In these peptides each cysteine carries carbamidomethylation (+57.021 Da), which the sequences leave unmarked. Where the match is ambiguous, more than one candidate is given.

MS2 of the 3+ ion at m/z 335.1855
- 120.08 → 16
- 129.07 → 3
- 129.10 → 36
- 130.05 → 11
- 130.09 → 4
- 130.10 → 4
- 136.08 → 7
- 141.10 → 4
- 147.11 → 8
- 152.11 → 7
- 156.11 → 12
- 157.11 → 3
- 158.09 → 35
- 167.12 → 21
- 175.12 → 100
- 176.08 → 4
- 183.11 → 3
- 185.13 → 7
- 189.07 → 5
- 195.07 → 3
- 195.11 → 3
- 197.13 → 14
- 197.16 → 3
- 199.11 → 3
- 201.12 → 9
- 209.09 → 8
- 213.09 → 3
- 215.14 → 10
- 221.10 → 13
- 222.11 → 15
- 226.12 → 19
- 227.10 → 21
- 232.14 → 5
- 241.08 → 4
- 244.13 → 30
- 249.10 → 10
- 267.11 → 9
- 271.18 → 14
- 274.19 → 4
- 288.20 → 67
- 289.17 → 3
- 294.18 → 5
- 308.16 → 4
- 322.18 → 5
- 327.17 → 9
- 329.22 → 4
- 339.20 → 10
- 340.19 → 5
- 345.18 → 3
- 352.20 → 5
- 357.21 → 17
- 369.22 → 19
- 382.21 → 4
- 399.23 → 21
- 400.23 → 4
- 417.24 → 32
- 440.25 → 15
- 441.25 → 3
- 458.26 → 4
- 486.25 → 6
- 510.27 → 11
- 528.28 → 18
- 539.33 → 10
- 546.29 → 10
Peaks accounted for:
175.12: y1
288.20: y2
417.24: y3
546.29: y4
244.13: b2
357.21: b3
458.26: b4
157.11: y1-H2O
158.09: y1-NH3
271.18: y2-NH3
399.23: y3-H2O
528.28: y4-H2O
226.12: b2-H2O
227.10: b2-NH3
339.20: b3-H2O
340.19: b3-NH3
440.25: b4-H2O
329.22: a3
197.13: int LT-H2O
215.14: int LT
ID: KDLTEELR (confidence 0.99)
Calculated monoisotopic mass: 1002.5346 Da
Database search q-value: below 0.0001
From protein: DNA-directed RNA polymerase subunit beta (rpoB, B4EYU9)
Position in protein: 958-965
Protein's organism: Proteus mirabilis

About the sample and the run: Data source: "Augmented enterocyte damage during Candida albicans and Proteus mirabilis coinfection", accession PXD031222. The study covers Candida albicans and Proteus mirabilis HI4320. Sample conditions: strain: HI4320; medium: KBM cell culture medium; treatment: none (unconditioned medium); time: 5 h. The protease here was trypsin. Mass spectrometer: Q Exactive HF.